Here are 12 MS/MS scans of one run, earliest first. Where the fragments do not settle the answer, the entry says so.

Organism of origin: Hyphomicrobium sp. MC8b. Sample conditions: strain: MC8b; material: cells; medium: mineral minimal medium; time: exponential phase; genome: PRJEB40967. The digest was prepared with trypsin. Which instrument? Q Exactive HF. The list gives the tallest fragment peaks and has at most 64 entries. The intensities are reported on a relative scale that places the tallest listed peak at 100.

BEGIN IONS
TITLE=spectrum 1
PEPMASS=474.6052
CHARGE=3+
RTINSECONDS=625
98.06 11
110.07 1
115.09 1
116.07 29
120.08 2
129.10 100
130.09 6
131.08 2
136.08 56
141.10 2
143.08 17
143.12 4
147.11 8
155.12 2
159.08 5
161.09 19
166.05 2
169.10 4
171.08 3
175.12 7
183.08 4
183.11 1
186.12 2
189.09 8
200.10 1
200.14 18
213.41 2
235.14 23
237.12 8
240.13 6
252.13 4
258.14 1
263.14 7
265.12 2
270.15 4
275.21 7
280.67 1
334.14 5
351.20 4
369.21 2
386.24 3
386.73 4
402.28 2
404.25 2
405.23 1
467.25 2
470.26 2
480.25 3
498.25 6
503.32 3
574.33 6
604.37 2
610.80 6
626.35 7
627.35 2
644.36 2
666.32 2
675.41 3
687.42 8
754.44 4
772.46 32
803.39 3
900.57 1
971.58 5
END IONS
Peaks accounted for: y1 +K (147.11), y2 +K (275.21), y3 +E (404.25), y4 +V (503.32), y5 +T (604.37), y6 +A (675.41), y7 +P (772.46), y7^2 (386.73), y8 +K (900.57), y9 +A (971.58), b2 +ST (189.09), y1-H2O (129.10), y1-NH3 (130.09), y3-H2O (386.24), y7-H2O (754.44), b2-H2O (171.08), b3-H2O (334.14), a2 (161.09), int. PAT-H2O (252.13), int. PAT (270.15), int. PATV (369.21), int. PATVEK (626.35), immonium Y (136.08)
Leading candidate: STYVAKPATVEKK
Confidence: very strong, 99%
Modified residues: none; Calculated monoisotopic mass: 1420.7926 Da; Cleavages seen: 10 of 12

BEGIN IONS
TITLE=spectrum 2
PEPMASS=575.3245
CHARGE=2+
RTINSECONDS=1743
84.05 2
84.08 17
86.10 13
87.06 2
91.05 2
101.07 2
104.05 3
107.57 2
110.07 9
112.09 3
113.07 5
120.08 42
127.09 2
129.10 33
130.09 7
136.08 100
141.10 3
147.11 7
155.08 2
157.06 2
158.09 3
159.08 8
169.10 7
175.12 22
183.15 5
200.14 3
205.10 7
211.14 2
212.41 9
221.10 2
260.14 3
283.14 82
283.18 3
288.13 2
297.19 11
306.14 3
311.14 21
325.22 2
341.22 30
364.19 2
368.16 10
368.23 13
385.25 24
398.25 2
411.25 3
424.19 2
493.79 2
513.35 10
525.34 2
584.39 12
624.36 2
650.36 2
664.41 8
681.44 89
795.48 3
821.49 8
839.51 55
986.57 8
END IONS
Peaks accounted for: y1 +R (175.12), y3 +PL (385.25), y4 +K (513.35), y5 +A (584.39), y6 +P (681.44), y6^2 (341.22), y8 +GT (839.51), y9 +F (986.57), y9^2 (493.79), b2 +YF (311.14), b3 +G (368.16), y1-NH3 (158.09), y3-NH3 (368.23), y6-NH3 (664.41), y8-H2O (821.49), y8-H2O^2 (411.25), a2 (283.14), int. PA-CO (141.10), int. GT (159.08), int. PA (169.10), int. PL-CO (183.15), int. AK (200.14), int. FG (205.10), int. PL (211.14), int. FGT-H2O (288.13), int. PAK (297.19), int. FGT (306.14), immonium K-NH3 (84.08), immonium L/I (86.10), immonium R-NH3 (112.09), immonium F (120.08), immonium Y (136.08)
Leading candidate: YFGTPAKPLR
Confidence: very strong, 99%
Modified residues: none; Calculated monoisotopic mass: 1148.6342 Da; Cleavages seen: 8 of 9

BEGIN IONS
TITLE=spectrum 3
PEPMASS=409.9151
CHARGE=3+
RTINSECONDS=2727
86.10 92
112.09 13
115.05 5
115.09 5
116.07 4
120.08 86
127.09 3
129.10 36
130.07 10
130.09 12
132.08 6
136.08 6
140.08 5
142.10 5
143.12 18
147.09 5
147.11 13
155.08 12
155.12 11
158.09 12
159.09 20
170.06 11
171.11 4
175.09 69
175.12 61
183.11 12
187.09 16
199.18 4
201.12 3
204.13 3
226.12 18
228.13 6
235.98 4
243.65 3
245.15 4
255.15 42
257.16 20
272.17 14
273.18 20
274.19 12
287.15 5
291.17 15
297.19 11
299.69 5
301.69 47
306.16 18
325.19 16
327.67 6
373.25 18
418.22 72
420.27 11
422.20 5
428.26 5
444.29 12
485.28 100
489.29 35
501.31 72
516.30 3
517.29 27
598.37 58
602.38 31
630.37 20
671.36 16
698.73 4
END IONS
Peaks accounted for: y1 +R (175.12), y2 +V (274.19), y3 +V (373.25), y4 +A (444.29), y5 +G (501.31), y6 +P (598.37), y6^2 (299.69), b2 +GG (115.05), b4 +FR (418.22), b5 +V (517.29), b6 +L (630.37), y1-NH3 (158.09), y2-NH3 (257.16), a5 (489.29), a6 (602.38), int. PG-CO (127.09), int. AV-CO (143.12), int. PG (155.08), int. AV (171.11), int. PGA (226.12), int. GAV (228.13), int. PGAV (325.19), immonium L/I (86.10), immonium R-NH3 (112.09), immonium F (120.08)
Leading candidate: GGFRVLPGAVVR
Confidence: very strong, 99%
Modified residues: none; Calculated monoisotopic mass: 1226.7248 Da; Cleavages seen: 9 of 11

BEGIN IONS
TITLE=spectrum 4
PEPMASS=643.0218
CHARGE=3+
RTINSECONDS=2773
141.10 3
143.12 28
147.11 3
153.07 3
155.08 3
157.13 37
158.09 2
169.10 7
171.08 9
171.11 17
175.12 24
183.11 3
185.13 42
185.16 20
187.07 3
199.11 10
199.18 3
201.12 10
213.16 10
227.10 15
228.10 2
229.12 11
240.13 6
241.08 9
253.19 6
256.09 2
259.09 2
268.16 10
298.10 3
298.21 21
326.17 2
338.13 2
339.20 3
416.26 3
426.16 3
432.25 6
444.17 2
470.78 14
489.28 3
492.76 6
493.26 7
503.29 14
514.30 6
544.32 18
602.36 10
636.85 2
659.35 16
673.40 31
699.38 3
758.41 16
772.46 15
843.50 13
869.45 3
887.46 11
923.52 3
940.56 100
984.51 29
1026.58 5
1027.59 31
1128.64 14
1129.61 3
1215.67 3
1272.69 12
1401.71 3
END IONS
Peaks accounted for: y1 +R (175.12), y3 +EK (432.25), y4 +A (503.29), y5 +V (602.36), y7 +IG (772.46), y8 +A (843.50), y9 +P (940.56), y9^2 (470.78), y10 +S (1027.59), y10^2 (514.30), y11 +T (1128.64), y12 +S (1215.67), y13 +G (1272.69), y13^2 (636.85), y14 +E (1401.71), b2 +AL (185.13), b3 +I (298.21), y1-NH3 (158.09), y9-NH3 (923.52), a2 (157.13), int. PA-CO (141.10), int. IG-CO (143.12), int. PA (169.10), int. IG (171.11), int. IV-CO (185.16), int. EG (187.07), int. VE-CO (201.12), int. IV (213.16), int. VE (229.12), int. EE-H2O (241.08), int. EE (259.09), int. PAIG (339.20)
Leading candidate: ALIVEEGSTSPAIGVAEKR
Confidence: very strong, 99%
Modified residues: none; Calculated monoisotopic mass: 1926.0422 Da; Cleavages seen: 14 of 18

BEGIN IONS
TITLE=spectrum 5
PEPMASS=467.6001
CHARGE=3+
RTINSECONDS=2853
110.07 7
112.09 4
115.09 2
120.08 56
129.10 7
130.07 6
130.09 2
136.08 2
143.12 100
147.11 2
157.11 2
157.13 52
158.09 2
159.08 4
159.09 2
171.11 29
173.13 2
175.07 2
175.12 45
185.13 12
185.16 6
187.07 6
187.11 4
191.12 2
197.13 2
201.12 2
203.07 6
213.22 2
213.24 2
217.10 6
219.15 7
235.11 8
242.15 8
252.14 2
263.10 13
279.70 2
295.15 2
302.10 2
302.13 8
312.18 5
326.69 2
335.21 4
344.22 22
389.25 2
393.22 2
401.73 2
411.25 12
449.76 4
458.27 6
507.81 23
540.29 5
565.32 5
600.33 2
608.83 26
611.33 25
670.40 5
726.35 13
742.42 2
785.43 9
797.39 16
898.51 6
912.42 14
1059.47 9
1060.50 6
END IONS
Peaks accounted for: y1 +R (175.12), y4^2 +VKR (279.70), y5^2 +E (344.22), y6^2 +D (401.73), y7^2 +L (458.27), y8^2 +V (507.81), y9^2 +D (565.32), y10^2 +S (608.83), b2 +AL (185.13), y1-H2O (157.11), y1-NH3 (158.09), y5-NH3 (670.40), y5-H2O^2 (335.21), y6-NH3 (785.43), y6-NH3^2 (393.22), y7-NH3 (898.51), y7-NH3^2 (449.76), y10-NH3^2 (600.33), a2 (157.13), int. SDV (302.13), immonium R-NH3 (112.09)
Leading candidate: ALSDVLDEVKRR
Confidence: very strong, 99%
Modified residues: none; Calculated monoisotopic mass: 1399.7783 Da; Cleavages seen: 8 of 11

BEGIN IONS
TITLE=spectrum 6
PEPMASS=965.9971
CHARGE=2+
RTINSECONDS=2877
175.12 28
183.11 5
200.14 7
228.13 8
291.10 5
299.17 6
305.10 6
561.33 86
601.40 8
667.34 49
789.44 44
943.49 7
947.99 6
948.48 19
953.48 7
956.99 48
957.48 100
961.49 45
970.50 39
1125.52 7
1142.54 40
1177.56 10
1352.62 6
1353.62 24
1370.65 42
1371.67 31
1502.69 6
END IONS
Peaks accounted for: y1 +R (175.12), y5 (561.33), y7 +ID (789.44), y9 +GD (961.49), y11 +TD (1177.56), y12^2 +R (667.34), b2 +QV (228.13), b3 +A (299.17), b11 (1142.54), b13 +ID (1370.65), y9-H2O (943.49), y14-NH3 (1502.69), b11-NH3 (1125.52), b13-NH3 (1353.62), a2 (200.14), parent-H2O^2 (956.99), parent-NH3^2 (957.48)
Leading candidate: QVALADRTDGDIDTLATR
Confidence: strong, 90%
Modified residues: none; Calculated monoisotopic mass: 1929.9756 Da; Cleavages seen: 8 of 17

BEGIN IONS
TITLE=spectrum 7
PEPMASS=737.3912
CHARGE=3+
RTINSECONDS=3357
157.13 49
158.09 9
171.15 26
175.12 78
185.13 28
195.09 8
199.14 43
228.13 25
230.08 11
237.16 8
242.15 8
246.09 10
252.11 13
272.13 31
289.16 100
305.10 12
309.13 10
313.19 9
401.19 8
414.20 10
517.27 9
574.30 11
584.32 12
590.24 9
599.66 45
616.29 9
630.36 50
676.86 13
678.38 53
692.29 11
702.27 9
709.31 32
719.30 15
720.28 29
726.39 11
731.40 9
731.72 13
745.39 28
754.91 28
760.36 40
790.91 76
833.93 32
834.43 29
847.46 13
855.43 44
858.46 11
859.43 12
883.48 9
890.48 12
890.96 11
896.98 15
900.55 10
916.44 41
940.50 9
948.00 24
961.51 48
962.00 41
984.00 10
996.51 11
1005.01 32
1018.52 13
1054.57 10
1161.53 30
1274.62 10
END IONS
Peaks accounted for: y1 +R (175.12), y2 +N (289.16), y4 +VE (517.27), y5 +L (630.36), y6 +D (745.39), y7 +L (858.46), y12^2 (678.38), b2 +AL (185.13), b4 +ND (414.20), b8 (855.43), b13^2 (676.86), b15^2 +LD (790.91), b16^2 +L (847.46), b17^2 +V (896.98), b18^2 +E (961.51), b19^2 +N (1018.52), y1-NH3 (158.09), y2-NH3 (272.13), y9-NH3 (1054.57), y10-NH3^2 (584.32), y15-NH3^2 (833.93), y16-NH3^2 (890.48), y17-NH3^2 (948.00), y18-NH3^2 (1005.01), a2 (157.13), parent-H2O^3 (731.40), parent-NH3^3 (731.72), int. LN (228.13), int. ND (230.08)
Leading candidate: ALNDLGRDNGIGRLDLVENR
Confidence: weak, 50%
Could also be: ALNDLGRDNGIGRIDLVENR (weak, 50%)

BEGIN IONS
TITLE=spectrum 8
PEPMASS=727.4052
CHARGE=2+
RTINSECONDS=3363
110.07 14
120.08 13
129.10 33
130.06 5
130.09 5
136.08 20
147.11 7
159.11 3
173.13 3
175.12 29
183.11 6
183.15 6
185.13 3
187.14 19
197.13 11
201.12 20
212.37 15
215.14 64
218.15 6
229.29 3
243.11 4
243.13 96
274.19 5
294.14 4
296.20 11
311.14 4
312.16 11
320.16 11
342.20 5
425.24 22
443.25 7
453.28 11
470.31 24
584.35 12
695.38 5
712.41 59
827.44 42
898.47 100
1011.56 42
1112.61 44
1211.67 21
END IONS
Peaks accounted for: y1 +R (175.12), y2 +V (274.19), y4 +PV (470.31), y5 +N (584.35), y6 +Q (712.41), y7 +D (827.44), y8 +A (898.47), y9 +I (1011.56), y10 +T (1112.61), y11 +V (1211.67), b2 +IE (243.13), b3 +V (342.20), b4 +T (443.25), y4-NH3 (453.28), y6-NH3 (695.38), b4-H2O (425.24), a2 (215.14), int. VT-CO (173.13), int. VT-H2O (183.11), int. IA (185.13), int. PV (197.13), int. VT (201.12), int. PVV (296.20)
Leading candidate: IEVTIADQNPVVR
Confidence: very strong, 99%
Modified residues: none; Calculated monoisotopic mass: 1452.7936 Da; Cleavages seen: 10 of 12

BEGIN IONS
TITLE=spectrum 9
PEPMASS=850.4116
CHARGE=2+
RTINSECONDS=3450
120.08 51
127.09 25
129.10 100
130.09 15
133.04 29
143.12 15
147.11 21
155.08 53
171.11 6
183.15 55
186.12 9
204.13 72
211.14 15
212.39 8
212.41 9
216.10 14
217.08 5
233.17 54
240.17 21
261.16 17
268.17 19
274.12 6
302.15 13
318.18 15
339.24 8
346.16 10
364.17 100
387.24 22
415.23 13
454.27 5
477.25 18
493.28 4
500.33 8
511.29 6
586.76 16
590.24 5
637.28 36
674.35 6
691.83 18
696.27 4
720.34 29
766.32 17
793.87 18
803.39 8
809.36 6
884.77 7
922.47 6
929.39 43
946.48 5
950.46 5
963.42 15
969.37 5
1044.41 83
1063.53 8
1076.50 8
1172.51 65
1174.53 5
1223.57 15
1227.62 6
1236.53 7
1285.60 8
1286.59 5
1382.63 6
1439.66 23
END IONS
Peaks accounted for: y1 +K (147.11), y2 +G (204.13), y3 +C(cam) (364.17), y4 +L (477.25), y5 +C(cam) (637.28), y6 +E (766.32), y7 +Y (929.39), y8 +D (1044.41), y9 +K (1172.51), y9^2 (586.76), y10 +I (1285.60), y11 +P (1382.63), y11^2 (691.83), y12 +G (1439.66), y12^2 (720.34), y13^2 +F (793.87), b2 +IF (261.16), b3 +G (318.18), b4 +P (415.23), b10 (1223.57), y1-H2O (129.10), y1-NH3 (130.09), y2-H2O (186.12), a2 (233.17), a4 (387.24), int. GP-CO (127.09), int. GP (155.08), int. PI-CO (183.15), int. PI (211.14), int. GPI (268.17), int. C(cam)L (274.12), int. FGP (302.15), int. PIK (339.24), int. PIKD (454.27), immonium F (120.08), immonium C(cam) (133.04)
Leading candidate: IFGPIKDYEC(cam)LC(cam)GK
Confidence: very strong, 99%
Modified residues: carbamidomethylation on C10 and carbamidomethylation on C12; Calculated monoisotopic mass: 1698.8110 Da; Cleavages seen: 13 of 13

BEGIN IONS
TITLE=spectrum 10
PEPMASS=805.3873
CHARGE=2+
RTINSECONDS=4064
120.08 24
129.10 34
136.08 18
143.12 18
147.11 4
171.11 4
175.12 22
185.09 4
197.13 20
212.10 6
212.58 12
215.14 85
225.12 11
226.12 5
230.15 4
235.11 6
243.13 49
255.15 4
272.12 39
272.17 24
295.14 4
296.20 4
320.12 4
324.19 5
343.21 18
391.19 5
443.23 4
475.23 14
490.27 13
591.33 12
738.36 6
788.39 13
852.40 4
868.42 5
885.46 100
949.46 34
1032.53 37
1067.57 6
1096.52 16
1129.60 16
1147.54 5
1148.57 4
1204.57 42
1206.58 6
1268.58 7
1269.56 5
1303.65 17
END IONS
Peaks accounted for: y1 +R (175.12), y2 +P (272.17), y3 +A (343.21), y4 +F (490.27), y5 +T (591.33), y6 +M(ox) (738.36), y7 +N (852.40), y8 +P (949.46), y8^2 (475.23), y9 +F (1096.52), y11 +GD (1268.58), b2 +EL (243.13), y2-NH3 (255.15), y8-CH4SO (885.46), y9-CH4SO (1032.53), y11-CH4SO (1204.57), y12-CH4SO (1303.65), b2-H2O (225.12), b3-H2O (324.19), a2 (215.14), int. PN (212.10), int. VGD (272.12), int. GDF (320.12), immonium F (120.08)
Leading candidate: ELVGDFPNM(ox)TFAPR
Confidence: very strong, 99%
Modified residues: oxidation on M9; Calculated monoisotopic mass: 1608.7606 Da; Cleavages seen: 11 of 13

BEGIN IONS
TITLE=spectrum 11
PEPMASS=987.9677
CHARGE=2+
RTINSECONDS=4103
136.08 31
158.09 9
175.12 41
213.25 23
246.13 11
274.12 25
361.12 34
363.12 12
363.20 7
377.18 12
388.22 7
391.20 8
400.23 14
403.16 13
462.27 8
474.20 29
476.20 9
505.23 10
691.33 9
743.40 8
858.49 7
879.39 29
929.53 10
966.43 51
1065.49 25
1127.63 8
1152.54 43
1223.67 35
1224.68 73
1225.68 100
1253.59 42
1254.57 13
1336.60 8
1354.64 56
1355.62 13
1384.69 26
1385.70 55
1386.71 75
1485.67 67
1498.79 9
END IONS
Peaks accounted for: y1 +R (175.12), y3 +SD (377.18), y4 +Q (505.23), y6 +SV (691.33), y8 +GM (879.39), y9 +S (966.43), y10 +V (1065.49), y11 +S (1152.54), y12 +T (1253.59), y13 +T (1354.64), y14 +M (1485.67), b4 (391.20), y1-NH3 (158.09), y13-H2O (1336.60), a4 (363.20), immonium Y (136.08)
Leading candidate: GLYGVMTTSVSGMSVQSDR
Confidence: very strong, 99%
Modified residues: none; Calculated monoisotopic mass: 1973.9187 Da; Cleavages seen: 12 of 18

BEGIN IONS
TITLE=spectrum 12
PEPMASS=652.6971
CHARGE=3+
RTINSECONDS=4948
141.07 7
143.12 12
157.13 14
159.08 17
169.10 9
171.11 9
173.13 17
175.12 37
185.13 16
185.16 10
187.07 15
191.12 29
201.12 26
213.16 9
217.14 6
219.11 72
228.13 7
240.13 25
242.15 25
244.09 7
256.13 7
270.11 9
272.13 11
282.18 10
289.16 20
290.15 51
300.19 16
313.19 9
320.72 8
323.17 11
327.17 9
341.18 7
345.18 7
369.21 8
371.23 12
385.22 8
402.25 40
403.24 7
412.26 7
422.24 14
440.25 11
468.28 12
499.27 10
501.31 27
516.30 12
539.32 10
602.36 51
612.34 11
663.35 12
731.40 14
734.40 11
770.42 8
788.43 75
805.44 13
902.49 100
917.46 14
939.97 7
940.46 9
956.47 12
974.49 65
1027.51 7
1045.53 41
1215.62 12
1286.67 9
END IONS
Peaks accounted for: y1 +R (175.12), y2 +N (289.16), y3 +I (402.25), y4 +V (501.31), y5 +T (602.36), y6 +E (731.40), y7 +G (788.43), y8 +E (917.46), y9 +G (974.49), y10 +A (1045.53), y12 +GL (1215.62), y13 +A (1286.67), b2 +AS (159.08), b4 +VS (345.18), y2-NH3 (272.13), y3-NH3 (385.22), y7-H2O (770.42), y9-H2O (956.47), y10-H2O (1027.51), b2-H2O (141.07), b3-H2O (240.13), b4-H2O (327.17), b5-H2O (440.25), b6-H2O (539.32), int. GL-CO (143.12), int. IA-CO (157.13), int. GL (171.11), int. SL-CO (173.13), int. IA (185.13), int. LV-CO (185.16), int. GE (187.07), int. SL (201.12), int. LV (213.16), int. IN (228.13), int. IAG (242.15), int. GEG (244.09), int. VSL-H2O (282.18), int. VSL (300.19), int. AGLA (313.19)
Leading candidate: ASVSLVIAGLAGEGETVINR
Confidence: very strong, 99%
Modified residues: none; Calculated monoisotopic mass: 1955.0688 Da; Cleavages seen: 14 of 19